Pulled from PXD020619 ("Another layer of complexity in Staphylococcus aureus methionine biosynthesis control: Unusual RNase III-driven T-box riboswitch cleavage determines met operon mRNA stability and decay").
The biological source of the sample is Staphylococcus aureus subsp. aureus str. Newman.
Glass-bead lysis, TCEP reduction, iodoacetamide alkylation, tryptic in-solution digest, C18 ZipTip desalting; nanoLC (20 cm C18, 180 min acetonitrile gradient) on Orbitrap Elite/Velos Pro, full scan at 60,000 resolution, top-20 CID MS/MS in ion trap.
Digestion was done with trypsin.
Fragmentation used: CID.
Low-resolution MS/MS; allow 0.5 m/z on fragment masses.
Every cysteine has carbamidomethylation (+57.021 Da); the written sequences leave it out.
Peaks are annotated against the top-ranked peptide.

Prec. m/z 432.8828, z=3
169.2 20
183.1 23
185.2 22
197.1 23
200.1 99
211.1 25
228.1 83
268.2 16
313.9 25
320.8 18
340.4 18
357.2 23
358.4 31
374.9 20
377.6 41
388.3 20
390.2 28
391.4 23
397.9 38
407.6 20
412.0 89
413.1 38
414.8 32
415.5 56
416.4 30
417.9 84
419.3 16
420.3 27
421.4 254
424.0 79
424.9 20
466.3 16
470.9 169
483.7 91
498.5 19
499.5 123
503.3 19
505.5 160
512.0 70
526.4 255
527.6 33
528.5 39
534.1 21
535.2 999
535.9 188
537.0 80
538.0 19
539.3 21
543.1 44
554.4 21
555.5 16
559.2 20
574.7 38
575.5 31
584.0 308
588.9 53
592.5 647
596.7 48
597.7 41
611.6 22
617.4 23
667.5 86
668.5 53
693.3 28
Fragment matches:
m/z 390.2: y3
m/z 617.4: y5
m/z 470.9: y7^2+
m/z 535.2: y8^2+
m/z 592.5: y9^2+
m/z 228.1: b2
m/z 357.2: b3
m/z 543.1: b4
m/z 200.1: a2
m/z 526.4: y8-H2O^2+ or b4-NH3
Call: LNEWHNINEK
Confidence: firm
PTMs: none; Calculated mass: 1295.6258 Da; Error: +0.6 ppm; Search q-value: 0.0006; Source protein: CamS sex pheromone cAM373 (camS, A0A0H3KHJ9); Measured neutral mass: 1295.627 Da; Residues whose order the peaks leave open: N6-I7, N8-K10